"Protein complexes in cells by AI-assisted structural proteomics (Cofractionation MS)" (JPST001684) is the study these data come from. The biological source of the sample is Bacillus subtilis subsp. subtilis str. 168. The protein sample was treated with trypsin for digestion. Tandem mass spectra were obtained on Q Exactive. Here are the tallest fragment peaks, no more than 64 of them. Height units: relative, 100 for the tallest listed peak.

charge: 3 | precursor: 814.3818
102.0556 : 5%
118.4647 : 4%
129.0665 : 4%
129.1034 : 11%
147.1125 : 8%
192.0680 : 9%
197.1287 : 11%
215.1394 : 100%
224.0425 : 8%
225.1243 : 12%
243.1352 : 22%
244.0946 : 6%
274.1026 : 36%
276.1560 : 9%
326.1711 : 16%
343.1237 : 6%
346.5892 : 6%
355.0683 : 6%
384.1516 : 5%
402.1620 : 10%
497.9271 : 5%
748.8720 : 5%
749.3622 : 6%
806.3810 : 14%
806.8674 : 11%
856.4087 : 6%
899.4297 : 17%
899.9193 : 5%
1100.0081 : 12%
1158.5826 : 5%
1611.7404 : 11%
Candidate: EITGDQSVN(+0.98)GITYVDRETGEEK (prob. 40%); or other (prob. 60%)
Peak labels: 215.1394 is a2; 274.1026 is int TGD; 243.1352 is b2; 899.4297 is y16^2; 326.1711 is b3-H2O; 806.3810 is y14^2; 225.1243 is b2-H2O; 1100.0081 is y20^2; 1611.7404 is y14; 129.1034 is y1-H2O; 402.1620 is int TGDQ; 276.1560 is y2; 147.1125 is y1; 244.0946 is int DQ; 748.8720 is y13^2; 102.0556 is a1